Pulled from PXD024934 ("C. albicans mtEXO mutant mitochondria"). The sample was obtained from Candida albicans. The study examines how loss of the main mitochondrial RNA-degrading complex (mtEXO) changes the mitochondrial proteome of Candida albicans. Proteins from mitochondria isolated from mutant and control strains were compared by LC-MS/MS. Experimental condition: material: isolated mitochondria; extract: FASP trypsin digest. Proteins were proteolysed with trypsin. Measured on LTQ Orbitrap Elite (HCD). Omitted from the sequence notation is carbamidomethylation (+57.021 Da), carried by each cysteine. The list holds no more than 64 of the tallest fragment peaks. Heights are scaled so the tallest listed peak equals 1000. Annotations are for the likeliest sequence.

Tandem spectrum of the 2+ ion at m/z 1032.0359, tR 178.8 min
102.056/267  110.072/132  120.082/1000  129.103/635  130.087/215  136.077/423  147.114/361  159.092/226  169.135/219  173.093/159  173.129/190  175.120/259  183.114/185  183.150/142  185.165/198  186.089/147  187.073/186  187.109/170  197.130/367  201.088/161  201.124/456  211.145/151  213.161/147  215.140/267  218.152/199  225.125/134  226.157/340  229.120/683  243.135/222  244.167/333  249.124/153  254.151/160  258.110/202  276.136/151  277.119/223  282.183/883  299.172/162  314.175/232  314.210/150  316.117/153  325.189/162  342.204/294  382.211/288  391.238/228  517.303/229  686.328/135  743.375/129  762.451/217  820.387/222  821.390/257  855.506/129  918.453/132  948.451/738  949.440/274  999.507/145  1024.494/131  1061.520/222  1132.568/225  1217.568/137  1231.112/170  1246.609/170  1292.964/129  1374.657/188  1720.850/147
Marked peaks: y1 at 147.11, y2 at 218.15, y5 at 517.30, y8 at 820.39, y10 at 948.45, y11 at 1061.52, y12 at 1132.57, y13 at 1246.61, y14 at 1374.66, b2 at 201.12, y1-H2O at 129.10, y1-NH3 at 130.09, b2-H2O at 183.11, b3-H2O at 282.18, a2 at 173.13, GAG internal at 186.09, NAI internal at 299.17, TVI internal at 314.21, DAE internal at 316.12, VIE internal at 342.20, immonium E at 102.06, immonium F at 120.08
Peptide call: VTVIEFQNAIGAGMDAEVAK, probability 99%
PTMs: none
Calculated mass: 2062.0405 Da
Precursor error: +8.1 ppm
Source protein: Dihydrolipoyl dehydrogenase (LPD1, Q59RQ6)
Location: 224-243
Residues whose order the peaks leave open: V1-T2, V3-F6, G11-A12, G13-D15, A16-V18